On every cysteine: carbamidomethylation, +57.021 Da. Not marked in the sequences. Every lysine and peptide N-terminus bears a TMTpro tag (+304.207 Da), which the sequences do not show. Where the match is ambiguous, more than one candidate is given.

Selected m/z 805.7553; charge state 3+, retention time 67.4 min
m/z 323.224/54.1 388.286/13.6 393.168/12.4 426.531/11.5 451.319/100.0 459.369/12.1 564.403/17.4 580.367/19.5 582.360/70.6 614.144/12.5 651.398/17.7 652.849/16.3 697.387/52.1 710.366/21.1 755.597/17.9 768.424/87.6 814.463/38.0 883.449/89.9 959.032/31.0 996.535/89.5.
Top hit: LRDLQGAMDDLDADMK, probability 90%
Mods: only the fixed ones; Calculated monoisotopic mass: 2414.2431 Da; Mass error: +0.4 ppm; Intensity explained: 67%; Bond coverage: 7 of 15; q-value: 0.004; Source protein: Utrophin (UTRN, P46939); Stretches of unproven order: L1-D9
Marked peaks: 451.319 is y_1+; 582.360 is y_2+; 652.849 is b_9++; 697.387 is y_3+; 710.366 is b_10++; 768.424 is y_4+; 883.449 is y_5+; 996.535 is y_6+

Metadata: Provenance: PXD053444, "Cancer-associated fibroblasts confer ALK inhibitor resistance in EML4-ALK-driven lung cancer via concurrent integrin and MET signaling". Species of origin: Homo sapiens. Sample conditions: run type: fraction series; extract: whole proteome (no phospho-enrichment); tmt channels: vehicle (DMSO) or ALK inhibitor (AL1), monoculture or coculture with fibroblasts, 4 replicates each; fraction: 13. Digestion enzyme: trypsin. For these measurements the instrument was Q Exactive.